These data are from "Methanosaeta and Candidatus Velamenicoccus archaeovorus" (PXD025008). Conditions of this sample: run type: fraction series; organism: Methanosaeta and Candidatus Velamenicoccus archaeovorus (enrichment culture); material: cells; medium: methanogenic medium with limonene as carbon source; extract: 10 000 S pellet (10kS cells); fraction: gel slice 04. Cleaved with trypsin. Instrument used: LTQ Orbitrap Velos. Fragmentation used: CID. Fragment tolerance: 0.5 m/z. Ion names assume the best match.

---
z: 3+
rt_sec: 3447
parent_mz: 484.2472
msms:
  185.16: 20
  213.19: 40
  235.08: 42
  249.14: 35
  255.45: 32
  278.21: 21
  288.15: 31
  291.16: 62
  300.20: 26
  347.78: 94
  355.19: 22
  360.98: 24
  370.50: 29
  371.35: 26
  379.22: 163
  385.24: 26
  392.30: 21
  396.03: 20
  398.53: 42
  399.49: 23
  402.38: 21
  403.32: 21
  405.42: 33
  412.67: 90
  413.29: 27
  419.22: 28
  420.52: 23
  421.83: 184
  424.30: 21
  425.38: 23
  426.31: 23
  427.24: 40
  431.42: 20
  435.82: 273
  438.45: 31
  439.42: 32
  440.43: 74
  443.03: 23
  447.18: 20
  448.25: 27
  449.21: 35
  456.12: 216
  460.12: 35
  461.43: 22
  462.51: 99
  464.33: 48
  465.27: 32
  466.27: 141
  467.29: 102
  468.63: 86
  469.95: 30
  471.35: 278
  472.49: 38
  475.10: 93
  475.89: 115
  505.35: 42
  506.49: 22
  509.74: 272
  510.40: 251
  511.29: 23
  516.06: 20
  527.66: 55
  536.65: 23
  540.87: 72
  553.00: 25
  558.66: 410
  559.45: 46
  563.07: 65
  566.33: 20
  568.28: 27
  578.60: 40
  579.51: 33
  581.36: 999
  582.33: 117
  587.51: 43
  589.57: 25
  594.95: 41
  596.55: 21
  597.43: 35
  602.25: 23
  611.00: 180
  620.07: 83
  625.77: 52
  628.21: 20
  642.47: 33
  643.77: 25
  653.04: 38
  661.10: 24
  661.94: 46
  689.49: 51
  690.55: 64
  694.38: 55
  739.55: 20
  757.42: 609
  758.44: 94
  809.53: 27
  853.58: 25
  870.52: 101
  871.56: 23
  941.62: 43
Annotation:
278.21 y2 +MK
379.22 y3 +T
581.36 y5 +AM
694.38 y6 +I
347.78 y6^2
809.53 y7 +D
620.07 y11^2
213.19 b2 +IV
440.43 b4 +NL
642.47 b6 +SD
757.42 b7 +D
870.52 b8 +I
435.82 b8^2
941.62 b9 +A
471.35 b9^2
611.00 y11-H2O^2
462.51 b9-H2O^2 or y8^2
510.40 y4 or b5-NH3
582.33 y5+i
758.44 b7+i
871.56 b8+i
Shortlist:
1. IVNLSDDIAMTMK [99%]
PTMs: none
Formula: C61H107N15O21S2
Monoisotopic mass: 1449.7207 Da
Mass error: -0.7 ppm
Explained intensity: 48%
Bonds covered: 8 of 12
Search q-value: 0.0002
Precursor neutral mass: 1449.720 Da
Residues the ladder does not order: I1-V2, N3-L4, S5-D6, M12-K13